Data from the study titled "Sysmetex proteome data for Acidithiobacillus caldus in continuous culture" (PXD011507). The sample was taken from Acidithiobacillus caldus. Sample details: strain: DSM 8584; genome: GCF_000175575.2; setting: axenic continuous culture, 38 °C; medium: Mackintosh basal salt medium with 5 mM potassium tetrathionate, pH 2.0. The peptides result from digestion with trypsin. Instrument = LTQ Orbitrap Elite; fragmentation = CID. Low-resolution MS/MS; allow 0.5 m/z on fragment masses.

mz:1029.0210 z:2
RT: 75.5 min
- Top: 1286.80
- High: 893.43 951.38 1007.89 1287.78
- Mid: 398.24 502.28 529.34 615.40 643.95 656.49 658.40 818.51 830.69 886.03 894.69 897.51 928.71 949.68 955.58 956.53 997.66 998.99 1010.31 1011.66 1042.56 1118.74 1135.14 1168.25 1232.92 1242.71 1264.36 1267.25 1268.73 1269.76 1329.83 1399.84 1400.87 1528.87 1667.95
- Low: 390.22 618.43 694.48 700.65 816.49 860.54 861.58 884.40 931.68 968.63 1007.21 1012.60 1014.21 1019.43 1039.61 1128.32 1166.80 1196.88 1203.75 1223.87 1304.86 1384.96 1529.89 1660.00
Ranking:
1. [Carbamyl]-ILQMEIPFSHAEIDAATK: 85%
2. anything else: 15%
PTMs: carbamylation on the N-terminus; Formula: C91H145N23O29S; Bond coverage: 11 of 17; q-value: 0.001; From protein: Branched-chain-amino-acid aminotransferase (ilvE, A0A1E7YWG9); Residues whose order the peaks leave open: P7-F8, A11-E12, I13-D14, A15-K18
Ion assignments: y4 (390.22) | b3 (398.24) | b4 (529.34) | y6 (618.43) | y12^2 (643.95) | b5 (658.40) | y8 (818.51) | y15^2 (830.69) | y16^2 (894.69) | y17^2 (951.38) | y9 (955.58) | y9 13C (956.53) | b8-18 (997.66) | y10 (1042.56) | y12-18 (1268.73) | y12 (1286.80) | y12 13C (1287.78) | y13 (1399.84) | y13 13C (1400.87) | y14 (1528.87) | y14 13C (1529.89) | y15 (1660.00) | b14 (1667.95)